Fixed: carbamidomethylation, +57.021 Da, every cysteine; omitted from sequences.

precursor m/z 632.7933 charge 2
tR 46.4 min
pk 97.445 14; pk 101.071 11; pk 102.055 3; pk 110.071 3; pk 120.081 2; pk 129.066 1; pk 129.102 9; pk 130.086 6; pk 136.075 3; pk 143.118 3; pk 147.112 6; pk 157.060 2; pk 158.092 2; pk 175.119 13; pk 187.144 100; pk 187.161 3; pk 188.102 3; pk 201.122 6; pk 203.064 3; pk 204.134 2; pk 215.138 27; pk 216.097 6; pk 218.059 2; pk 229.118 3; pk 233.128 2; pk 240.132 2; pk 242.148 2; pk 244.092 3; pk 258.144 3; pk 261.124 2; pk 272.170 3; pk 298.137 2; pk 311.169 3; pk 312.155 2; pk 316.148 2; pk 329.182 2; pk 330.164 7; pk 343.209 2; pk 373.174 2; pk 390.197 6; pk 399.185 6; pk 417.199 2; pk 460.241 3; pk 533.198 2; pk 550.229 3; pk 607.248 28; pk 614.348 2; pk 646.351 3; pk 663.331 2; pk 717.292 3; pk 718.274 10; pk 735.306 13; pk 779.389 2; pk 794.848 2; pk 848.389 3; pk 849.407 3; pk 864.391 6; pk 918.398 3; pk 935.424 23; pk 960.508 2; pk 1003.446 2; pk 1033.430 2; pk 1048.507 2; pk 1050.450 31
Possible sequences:
1) TLDSLQGCNEK: near certain, 99%
Error: -3.5 ppm
From protein: Astrotactin-1 (Astn1, Q61137)
Protein positions: 271-281
Precursor neutral mass: 1263.572 Da
Residues the ladder does not order: T1-L2, N9-E10
Peak labels:
pk 97.445 14 "n/a"; pk 101.071 11 "imm. Q"; pk 102.055 3 "imm. E"; pk 110.071 3 "n/a"; pk 120.081 2 "n/a"; pk 129.066 1 "n/a"; pk 129.102 9 "y1-H2O"; pk 130.086 6 "y1-NH3"; pk 136.075 3 "n/a"; pk 143.118 3 "n/a"; pk 147.112 6 "y1"; pk 157.060 2 "n/a"; pk 158.092 2 "n/a"; pk 175.119 13 "n/a"; pk 187.144 100 "a2"; pk 187.161 3 "n/a"; pk 188.102 3 "n/a"; pk 201.122 6 "internal SL"; pk 203.064 3 "internal DS"; pk 204.134 2 "n/a"; pk 215.138 27 "b2"; pk 216.097 6 "internal NE-CO"; pk 218.059 2 "internal GC"; pk 229.118 3 "internal LD"; pk 233.128 2 "n/a"; pk 240.132 2 "n/a"; pk 242.148 2 "internal LQ"; pk 244.092 3 "internal NE"; pk 258.144 3 "y2-H2O"; pk 261.124 2 "n/a"; pk 272.170 3 "n/a"; pk 298.137 2 "internal LDS-H2O"; pk 311.169 3 "internal SLQ-H2O"; pk 312.155 2 "b3-H2O"; pk 316.148 2 "internal LDS"; pk 329.182 2 "internal SLQ"; pk 330.164 7 "b3"; pk 343.209 2 "n/a"; pk 373.174 2 "y3-NH3"; pk 390.197 6 "y3"; pk 399.185 6 "b4-H2O"; pk 417.199 2 "b4"; pk 460.241 3 "n/a"; pk 533.198 2 "y4-NH3"; pk 550.229 3 "y4"; pk 607.248 28 "y5"; pk 614.348 2 "n/a"; pk 646.351 3 "n/a"; pk 663.331 2 "n/a"; pk 717.292 3 "y6-H2O"; pk 718.274 10 "y6-NH3"; pk 735.306 13 "y6"; pk 779.389 2 "n/a"; pk 794.848 2 "n/a"; pk 848.389 3 "y7"; pk 849.407 3 "n/a"; pk 864.391 6 "n/a"; pk 918.398 3 "y8-NH3"; pk 935.424 23 "y8"; pk 960.508 2 "n/a"; pk 1003.446 2 "n/a"; pk 1033.430 2 "y9-NH3"; pk 1048.507 2 "n/a"; pk 1050.450 31 "y9"

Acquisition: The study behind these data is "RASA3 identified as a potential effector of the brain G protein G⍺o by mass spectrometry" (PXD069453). The sample analysed here came from Mus musculus. The study asks whether activated Gαo directly binds effector proteins in the brain. Gαo complexes were immunopurified from mouse brain lysates pretreated with GDP or GTPγS, with control IgG immunoprecipitations as negative controls, in triplicate, and analysed by LC-MS/MS to find proteins enriched with active Gαo. Recorded for this sample: material: whole brain lysate immunoprecipitate; treatment: anti-Gαo IP, GDP; dose: 100 µM nucleotide; extract: gel plug in-gel tryptic digest. Peptides were generated by digestion with trypsin. The instrument was Q Exactive Plus, and the fragmentation method was HCD.